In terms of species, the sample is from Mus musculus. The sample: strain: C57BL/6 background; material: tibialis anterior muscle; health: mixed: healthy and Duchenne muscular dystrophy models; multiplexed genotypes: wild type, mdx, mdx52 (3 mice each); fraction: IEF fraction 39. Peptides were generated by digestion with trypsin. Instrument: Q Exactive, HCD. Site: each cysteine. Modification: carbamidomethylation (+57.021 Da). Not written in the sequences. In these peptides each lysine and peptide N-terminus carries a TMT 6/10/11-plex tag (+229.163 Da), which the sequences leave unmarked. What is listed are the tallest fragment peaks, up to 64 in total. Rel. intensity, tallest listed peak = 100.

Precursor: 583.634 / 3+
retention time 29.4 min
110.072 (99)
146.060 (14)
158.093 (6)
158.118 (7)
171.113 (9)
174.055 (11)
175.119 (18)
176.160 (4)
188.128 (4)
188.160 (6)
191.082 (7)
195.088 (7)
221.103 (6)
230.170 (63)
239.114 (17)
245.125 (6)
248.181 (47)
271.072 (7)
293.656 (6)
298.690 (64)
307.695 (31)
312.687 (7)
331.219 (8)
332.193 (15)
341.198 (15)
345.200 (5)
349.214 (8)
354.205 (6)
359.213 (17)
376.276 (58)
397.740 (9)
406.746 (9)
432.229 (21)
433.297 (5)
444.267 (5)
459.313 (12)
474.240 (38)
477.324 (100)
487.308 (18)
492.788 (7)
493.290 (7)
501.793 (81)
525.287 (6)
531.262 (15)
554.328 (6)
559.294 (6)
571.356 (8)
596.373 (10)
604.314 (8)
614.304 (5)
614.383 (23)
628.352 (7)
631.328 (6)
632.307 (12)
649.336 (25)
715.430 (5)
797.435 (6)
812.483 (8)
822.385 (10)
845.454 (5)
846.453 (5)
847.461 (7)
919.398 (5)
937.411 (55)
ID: EDGTW(+3.99)DPTHTK 0.90
Chemical formula: C70[13C]8H119N17[15N]2O26
Theoretical neutral mass: 1747.8783 Da
Share of listed intensity explained: 62%
Bonds covered: 10 of 10
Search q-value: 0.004
From protein: Transforming, acidic coiled-coil containing protein 2 (Tacc2, E9Q8T1)
Residues: 1541-1551
Peaks accounted for: 376.276 is y1+ | 477.324 is y2+ | 614.383 is y3+ | 307.695 is y3++ | 715.430 is y4+ | 812.483 is y5+ | 406.746 is y5++ | 559.294 is y7++ | 359.213 is b1+ | 474.240 is b2+ | 531.262 is b3+ | 632.307 is b4+ | 822.385 is b5+ | 937.411 is b6+ | 459.313 is y2-H2O+ | 596.373 is y3-H2O+ | 298.690 is y3-H2O++ | 349.214 is y4-H2O++ | 397.740 is y5-H2O++ | 614.304 is b4-H2O+ | 919.398 is b6-H2O+ | 331.219 is a1+ | 604.314 is a4+ | 221.103 is TH-H2O internal | 239.114 is TH internal | 110.072 is imm H | 230.170 is cleaved tag